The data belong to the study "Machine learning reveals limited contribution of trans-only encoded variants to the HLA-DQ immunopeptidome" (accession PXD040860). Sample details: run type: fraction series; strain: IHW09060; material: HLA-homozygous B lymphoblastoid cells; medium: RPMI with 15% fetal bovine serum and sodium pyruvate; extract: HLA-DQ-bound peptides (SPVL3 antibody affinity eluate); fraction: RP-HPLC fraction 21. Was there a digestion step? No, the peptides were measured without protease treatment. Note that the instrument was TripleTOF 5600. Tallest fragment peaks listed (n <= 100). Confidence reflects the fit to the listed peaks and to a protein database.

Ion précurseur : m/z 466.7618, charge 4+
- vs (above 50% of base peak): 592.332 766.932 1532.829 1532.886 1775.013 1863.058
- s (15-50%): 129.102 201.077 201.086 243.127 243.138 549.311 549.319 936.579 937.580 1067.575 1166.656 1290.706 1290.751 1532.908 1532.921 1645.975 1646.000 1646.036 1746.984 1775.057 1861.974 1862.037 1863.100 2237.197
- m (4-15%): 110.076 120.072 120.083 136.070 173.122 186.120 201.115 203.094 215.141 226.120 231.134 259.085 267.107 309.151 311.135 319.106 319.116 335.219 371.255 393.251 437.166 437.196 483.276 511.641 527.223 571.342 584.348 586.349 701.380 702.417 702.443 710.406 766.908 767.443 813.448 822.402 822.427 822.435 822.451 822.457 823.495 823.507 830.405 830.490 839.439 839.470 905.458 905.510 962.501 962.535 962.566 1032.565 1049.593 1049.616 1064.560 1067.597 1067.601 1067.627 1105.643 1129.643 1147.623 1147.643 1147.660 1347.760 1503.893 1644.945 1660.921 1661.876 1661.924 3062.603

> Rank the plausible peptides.
GKSINAGGHKVGLALELEA
P(correct): 95%

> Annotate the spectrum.
b18 (1775.013) | b18+++ (592.332) | b16++ (766.932) | b16 (1532.829) | b17+++ (549.319) | b17 (1645.975) | y2-H2O (201.086) | b14 (1290.706) | a18 (1746.984) | b16++ 13C (767.443) | b6 (571.342) | b2 (186.120) | b9 (822.427) | b17++ (823.495) | b15++ (702.417) | y17-NH3 (1661.876) | b16+++ (511.641) | b5-NH3 (483.276) | b11 (1049.593) | b11-NH3 (1032.565) | y14-NH3 (1347.760) | y17-H2O (1660.921)

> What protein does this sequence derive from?
Non-selective voltage-gated ion channel VDAC2 (VDAC2, P45880), residues 276 to 294.

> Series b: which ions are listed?
b2, b6, b9, b11, b14, b15, b16, b17 and b18.